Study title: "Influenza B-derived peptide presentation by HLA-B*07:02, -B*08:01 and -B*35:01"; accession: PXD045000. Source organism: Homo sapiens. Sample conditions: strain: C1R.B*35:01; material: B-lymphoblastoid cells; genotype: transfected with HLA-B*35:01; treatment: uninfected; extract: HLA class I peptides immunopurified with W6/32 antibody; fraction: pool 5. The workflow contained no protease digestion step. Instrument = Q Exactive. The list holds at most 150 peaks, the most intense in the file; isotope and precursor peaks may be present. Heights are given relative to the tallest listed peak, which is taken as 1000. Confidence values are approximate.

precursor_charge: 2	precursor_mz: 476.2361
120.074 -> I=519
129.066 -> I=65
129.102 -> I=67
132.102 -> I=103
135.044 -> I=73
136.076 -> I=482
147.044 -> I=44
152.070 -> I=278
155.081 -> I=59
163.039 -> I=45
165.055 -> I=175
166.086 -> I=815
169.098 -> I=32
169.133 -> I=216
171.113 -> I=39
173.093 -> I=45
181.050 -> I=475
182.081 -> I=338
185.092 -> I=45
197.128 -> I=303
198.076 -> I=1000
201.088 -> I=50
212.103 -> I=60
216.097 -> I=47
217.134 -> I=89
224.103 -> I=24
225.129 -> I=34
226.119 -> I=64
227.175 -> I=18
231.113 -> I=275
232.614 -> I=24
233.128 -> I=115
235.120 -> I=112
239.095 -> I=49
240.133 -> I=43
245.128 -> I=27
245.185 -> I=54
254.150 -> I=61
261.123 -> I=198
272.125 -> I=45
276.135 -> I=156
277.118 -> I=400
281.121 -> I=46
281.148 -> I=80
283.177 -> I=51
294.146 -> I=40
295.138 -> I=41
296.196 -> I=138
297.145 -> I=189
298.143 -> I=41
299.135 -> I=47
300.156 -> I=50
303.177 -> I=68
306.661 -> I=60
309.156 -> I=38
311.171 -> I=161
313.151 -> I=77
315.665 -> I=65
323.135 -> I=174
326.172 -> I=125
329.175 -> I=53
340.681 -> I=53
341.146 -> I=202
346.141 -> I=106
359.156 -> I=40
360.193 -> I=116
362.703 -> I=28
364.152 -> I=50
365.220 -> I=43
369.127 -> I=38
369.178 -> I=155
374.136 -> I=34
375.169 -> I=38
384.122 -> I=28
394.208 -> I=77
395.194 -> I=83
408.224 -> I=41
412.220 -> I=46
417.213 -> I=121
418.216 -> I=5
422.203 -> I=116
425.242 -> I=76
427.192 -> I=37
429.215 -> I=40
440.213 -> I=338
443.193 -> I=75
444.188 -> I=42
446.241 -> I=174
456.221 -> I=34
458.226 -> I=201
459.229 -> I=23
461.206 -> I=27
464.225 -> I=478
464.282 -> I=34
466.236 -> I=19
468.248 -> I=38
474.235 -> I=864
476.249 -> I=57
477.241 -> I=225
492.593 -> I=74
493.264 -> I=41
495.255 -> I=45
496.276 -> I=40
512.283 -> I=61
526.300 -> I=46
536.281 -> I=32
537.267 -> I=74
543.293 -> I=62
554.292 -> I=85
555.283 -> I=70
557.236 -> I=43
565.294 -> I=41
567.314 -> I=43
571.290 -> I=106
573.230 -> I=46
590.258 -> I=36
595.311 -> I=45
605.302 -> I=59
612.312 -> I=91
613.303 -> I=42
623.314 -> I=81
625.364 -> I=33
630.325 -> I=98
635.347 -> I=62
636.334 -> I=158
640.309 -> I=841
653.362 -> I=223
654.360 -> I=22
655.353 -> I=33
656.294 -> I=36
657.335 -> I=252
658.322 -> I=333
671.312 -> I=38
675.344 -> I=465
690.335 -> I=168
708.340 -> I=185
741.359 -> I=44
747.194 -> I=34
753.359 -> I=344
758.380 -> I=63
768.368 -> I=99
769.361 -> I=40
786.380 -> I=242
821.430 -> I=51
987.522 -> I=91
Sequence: YPVGGPSQF
Estimated confidence: 98%
PTMs: none; Molecular formula: C45H62N10O13; Monoisotopic mass: 950.4498 Da; Mass error: +8.3 ppm; Intensity explained: 33%; Protein: Leucine-rich repeat protein SHOC-2 (SHOC2, Q9UQ13); Protein's organism: Homo sapiens; Measured neutral mass: 950.458 Da; Stretches of unproven order: Y1-P2
Peak annotations: immonium Y at 136.076 | y1+ at 166.086 | int(GGP) at 212.103 | a2+ at 233.128 | int(PVG) at 254.150 | b2+ at 261.123 | y2-H2O+ at 276.135 | y2-NH3+ at 277.118 | y2+ at 294.146 | int(PSQ-H2O) at 295.138 | int(GGPS) at 299.135 | int(PVGG) at 311.171 | int(PSQ) at 313.151 | b3+ at 360.193 | y3-NH3+ at 364.152 | int(PVGGP) at 408.224 | b4+ at 417.213 | b4+ isotope at 418.216 | a5+ at 446.241 | b5-H2O+ at 456.221 | y4-NH3+ at 461.206 | b5+ at 474.235 | int(PVGGPS) at 495.255 | a6+ at 543.293 | b6+ at 571.290 | a7+ at 630.325 | b7-H2O+ at 640.309 | b7+ at 658.322 | a8+ at 758.380 | b8-H2O+ at 768.368 | b8-NH3+ at 769.361 | b8+ at 786.380